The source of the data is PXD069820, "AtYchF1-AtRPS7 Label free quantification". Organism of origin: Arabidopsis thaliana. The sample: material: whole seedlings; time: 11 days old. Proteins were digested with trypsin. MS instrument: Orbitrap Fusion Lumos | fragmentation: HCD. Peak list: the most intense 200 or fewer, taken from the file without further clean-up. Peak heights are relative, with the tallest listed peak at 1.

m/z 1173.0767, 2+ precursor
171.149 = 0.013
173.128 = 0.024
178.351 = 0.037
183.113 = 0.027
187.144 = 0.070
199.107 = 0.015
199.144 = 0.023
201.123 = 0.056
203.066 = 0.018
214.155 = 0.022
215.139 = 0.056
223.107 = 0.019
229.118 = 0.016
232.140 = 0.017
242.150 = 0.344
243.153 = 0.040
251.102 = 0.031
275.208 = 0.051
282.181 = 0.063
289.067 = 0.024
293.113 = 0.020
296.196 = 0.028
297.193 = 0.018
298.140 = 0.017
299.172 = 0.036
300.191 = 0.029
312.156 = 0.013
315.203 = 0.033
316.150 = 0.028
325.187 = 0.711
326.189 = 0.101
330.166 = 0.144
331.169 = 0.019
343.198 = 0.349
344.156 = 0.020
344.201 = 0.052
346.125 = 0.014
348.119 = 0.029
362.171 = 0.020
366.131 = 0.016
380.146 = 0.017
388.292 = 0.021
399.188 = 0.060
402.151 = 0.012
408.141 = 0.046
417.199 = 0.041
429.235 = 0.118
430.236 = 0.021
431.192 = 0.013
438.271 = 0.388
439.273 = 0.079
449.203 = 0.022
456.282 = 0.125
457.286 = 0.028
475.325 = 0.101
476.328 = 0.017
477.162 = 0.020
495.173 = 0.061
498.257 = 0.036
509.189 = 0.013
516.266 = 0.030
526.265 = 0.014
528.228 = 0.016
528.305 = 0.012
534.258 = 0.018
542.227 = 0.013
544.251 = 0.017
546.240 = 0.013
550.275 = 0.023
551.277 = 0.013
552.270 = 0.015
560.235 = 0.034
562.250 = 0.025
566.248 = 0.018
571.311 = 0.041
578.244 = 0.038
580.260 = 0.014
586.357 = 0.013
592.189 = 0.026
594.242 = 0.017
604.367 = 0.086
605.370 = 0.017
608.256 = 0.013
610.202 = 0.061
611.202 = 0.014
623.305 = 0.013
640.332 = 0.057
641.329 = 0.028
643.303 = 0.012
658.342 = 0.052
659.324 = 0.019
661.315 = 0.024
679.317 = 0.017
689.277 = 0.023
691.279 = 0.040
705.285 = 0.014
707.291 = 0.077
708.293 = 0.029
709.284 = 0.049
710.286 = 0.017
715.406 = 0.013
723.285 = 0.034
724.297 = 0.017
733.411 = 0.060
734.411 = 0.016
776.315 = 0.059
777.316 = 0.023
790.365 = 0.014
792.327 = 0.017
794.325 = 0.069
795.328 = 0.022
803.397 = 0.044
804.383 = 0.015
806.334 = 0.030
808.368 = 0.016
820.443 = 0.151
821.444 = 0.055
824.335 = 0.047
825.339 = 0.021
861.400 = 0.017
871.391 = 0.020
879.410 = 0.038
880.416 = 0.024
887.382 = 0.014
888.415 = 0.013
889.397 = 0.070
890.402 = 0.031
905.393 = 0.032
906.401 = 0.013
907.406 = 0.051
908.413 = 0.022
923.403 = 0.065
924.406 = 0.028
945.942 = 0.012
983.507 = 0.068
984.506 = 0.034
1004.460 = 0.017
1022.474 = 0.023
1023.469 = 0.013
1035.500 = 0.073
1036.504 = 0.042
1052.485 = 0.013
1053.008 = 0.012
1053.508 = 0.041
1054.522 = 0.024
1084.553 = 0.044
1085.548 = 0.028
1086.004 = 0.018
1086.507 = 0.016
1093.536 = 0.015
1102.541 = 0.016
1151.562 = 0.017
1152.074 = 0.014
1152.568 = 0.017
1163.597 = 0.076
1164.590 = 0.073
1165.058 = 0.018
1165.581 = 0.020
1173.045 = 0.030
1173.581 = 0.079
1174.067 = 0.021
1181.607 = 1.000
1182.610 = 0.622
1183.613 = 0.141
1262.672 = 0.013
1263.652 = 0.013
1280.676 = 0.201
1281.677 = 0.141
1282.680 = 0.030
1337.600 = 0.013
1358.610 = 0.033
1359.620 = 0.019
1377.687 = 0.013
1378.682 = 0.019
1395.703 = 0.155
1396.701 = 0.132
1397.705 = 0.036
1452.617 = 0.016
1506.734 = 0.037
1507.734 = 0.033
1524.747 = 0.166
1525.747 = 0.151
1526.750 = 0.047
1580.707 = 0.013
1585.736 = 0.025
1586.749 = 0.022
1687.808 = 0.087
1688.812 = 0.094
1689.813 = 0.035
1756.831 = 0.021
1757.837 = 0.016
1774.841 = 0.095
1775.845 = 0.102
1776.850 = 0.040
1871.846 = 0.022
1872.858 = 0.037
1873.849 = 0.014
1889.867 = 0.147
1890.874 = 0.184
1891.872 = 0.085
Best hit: [+43.0058]-VVTIDSYEDVPTYSEESLKK
Estimated confidence: highly likely, 90%
Elemental formula: C103H161N23O39; Share of listed intensity explained: 76%; Residues the ladder does not order: V1-V2
Peak annotations:
173.128,int VT-CO
183.113,int VT-H2O
187.144,int TI-CO
199.107,int PT
201.123,int VT
203.066,int DS
214.155,a2
215.139,int TI
223.107,int SY-CO
229.118,int ID
242.150,b2
243.153,b2 isotope
251.102,int SY
275.208,y2
293.113,int YE
298.140,int IDS-H2O
312.156,int DVP
315.203,a3
316.150,int IDS
325.187,b3-H2O
326.189,b3-H2O isotope
330.166,int TID
331.169,int TID isotope
343.198,b3
344.201,b3 isotope
346.125,int SEE
348.119,int DSY-H2O
362.171,int PTY
366.131,int DSY
380.146,int SYE
388.292,y3
408.141,int YED
417.199,int TIDS
429.235,int VTID
430.236,int VTID isotope
438.271,b4-H2O
439.273,b4-H2O isotope
449.203,int PTYS
456.282,b4
457.286,b4 isotope
475.325,y4
476.328,y4 isotope
495.173,int DSYE
509.189,int YSEE
571.311,b5
578.244,int PTYSE
586.357,y5-H2O
604.367,y5
605.370,y5 isotope
640.332,b6-H2O
658.342,b6
707.291,int PTYSEE
708.293,int PTYSEE isotope
715.406,y6-H2O
733.411,y6
734.411,y6 isotope
803.397,b7-H2O
820.443,y7
821.444,y7 isotope
879.410,y15-NH3 2+
983.507,y8
984.506,y8 isotope
1084.553,y9
1085.548,y9 isotope
1163.597,y10-H2O
1181.607,y10
1182.610,y10 isotope
1183.613,y10 2nd isotope
1262.672,y11-H2O
1263.652,y11-NH3
1280.676,y11
1281.677,y11 isotope
1282.680,y11 2nd isotope
1377.687,y12-H2O
1378.682,y12-NH3
1395.703,y12
1396.701,y12 isotope
1397.705,y12 2nd isotope
1506.734,y13-H2O
1507.734,y13-H2O isotope
1524.747,y13
1525.747,y13 isotope
1526.750,y13 2nd isotope
1687.808,y14
1688.812,y14 isotope
1689.813,y14 2nd isotope
1756.831,y15-H2O
1757.837,y15-H2O isotope
1774.841,y15
1775.845,y15 isotope
1776.850,y15 2nd isotope
1871.846,y16-H2O
1872.858,y16-NH3
1873.849,y16-NH3 isotope
1889.867,y16
1890.874,y16 isotope
1891.872,y16 2nd isotope